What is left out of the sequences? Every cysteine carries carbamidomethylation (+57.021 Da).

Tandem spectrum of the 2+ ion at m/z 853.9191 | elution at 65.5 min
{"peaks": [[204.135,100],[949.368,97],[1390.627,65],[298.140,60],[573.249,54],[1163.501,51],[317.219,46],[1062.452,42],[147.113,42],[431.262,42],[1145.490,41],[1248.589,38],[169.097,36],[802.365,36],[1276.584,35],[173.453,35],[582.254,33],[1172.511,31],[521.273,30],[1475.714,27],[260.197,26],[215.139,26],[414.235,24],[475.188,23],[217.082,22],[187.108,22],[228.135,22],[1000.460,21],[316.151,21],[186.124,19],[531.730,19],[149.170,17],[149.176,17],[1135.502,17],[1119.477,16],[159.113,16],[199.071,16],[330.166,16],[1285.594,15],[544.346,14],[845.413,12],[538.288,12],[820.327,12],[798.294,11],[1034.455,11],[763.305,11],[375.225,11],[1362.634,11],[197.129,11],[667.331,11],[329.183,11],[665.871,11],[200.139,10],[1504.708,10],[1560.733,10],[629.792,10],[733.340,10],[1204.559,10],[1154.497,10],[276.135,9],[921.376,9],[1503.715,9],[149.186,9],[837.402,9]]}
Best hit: CTDRETGELTLNLGK
Estimated probability: 0.99
Mods: only the fixed ones
Calculated mass: 1705.8305 Da
Mass error: -4.0 ppm
Intensity explained: 69%
Taxon: Fusobacterium nucleatum
Order taken from the database: C1-D3, R4-T6
Fragment annotation:
- 204.135: y2
- 949.368: b8
- 1390.627: b12
- 573.249: b10-H2O++
- 1163.501: b10
- 317.219: y3
- 1062.452: b9
- 147.113: y1
- 431.262: y4
- 1145.490: b10-H2O
- 1248.589: a11
- 1276.584: b11
- 582.254: b10++
- 1475.714: a13
- 215.139: internal LT
- 414.235: y4-NH3
- 475.188: b8++
- 217.082: internal TD
- 187.108: y2-NH3
- 228.135: internal LN
- 186.124: y2-H2O
- 531.730: b9++
- 1135.502: a10
- 199.071: internal TD-H2O
- 544.346: y5
- 845.413: p-NH3++
- 820.327: b7
- 1034.455: a9
- 763.305: b6
- 1362.634: a12
- 197.129: internal LT-H2O
- 329.183: internal TLN
- 665.871: y12++
- 200.139: internal LN-CO
- 1504.708: b13 isotope
- 1560.733: b14
- 629.792: b11-H2O++
- 921.376: a8
- 1503.715: b13

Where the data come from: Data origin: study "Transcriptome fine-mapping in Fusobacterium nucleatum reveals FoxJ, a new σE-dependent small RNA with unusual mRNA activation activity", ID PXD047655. Source organism: Fusobacterium nucleatum subsp. nucleatum ATCC 23726. Sample details: strain: ATCC 23726; material: cells; genome: NZ_CP028109.1. The digest was prepared with trypsin. Acquired on Orbitrap Fusion with HCD.